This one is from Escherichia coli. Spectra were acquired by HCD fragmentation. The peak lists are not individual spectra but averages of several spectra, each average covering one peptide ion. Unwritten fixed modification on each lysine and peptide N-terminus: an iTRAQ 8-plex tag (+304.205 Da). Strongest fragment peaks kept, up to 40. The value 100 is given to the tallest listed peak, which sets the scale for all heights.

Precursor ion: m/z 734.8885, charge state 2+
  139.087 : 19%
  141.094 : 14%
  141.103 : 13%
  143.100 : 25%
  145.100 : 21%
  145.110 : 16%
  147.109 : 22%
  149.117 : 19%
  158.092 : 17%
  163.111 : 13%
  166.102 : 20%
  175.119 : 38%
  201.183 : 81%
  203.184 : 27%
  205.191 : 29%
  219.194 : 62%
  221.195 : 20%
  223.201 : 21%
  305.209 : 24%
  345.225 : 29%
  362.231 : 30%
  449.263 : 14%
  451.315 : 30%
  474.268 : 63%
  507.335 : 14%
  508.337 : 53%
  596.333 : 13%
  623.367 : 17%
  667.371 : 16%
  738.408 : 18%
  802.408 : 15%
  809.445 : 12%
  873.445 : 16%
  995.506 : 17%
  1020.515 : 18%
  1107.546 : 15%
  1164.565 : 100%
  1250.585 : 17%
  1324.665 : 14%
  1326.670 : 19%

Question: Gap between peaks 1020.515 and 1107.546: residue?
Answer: That is a gap of 87.031, so it matches serine (S) (residue mass 87.032).

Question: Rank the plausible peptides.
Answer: GSFAAAADELGR
How sure: 99%
Other possibilities: none

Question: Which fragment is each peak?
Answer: 474.268 = y4 | 175.119 = y1 | 362.231 = b1 | 345.225 = y3 | 305.209 = intact tag | 1020.515 = y10 | 738.408 = b5 | 995.506 = b8 | 158.092 = y1-17 | 667.371 = b4 | 873.445 = y9 | 802.408 = y8 | 1107.546 = y11 | 449.263 = b2 | 596.333 = b3 | 809.445 = b6

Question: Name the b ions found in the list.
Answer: b1, b2, b3, b4, b5, b6 and b8.

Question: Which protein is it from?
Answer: Probable HTH-type transcriptional regulator YhaJ (yhaJ, P67660), residues 22 to 33.

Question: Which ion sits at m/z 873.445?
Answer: Assignment for m/z 873.445: y9, i.e. the last 9 residues (AAAADELGR), charge 1+.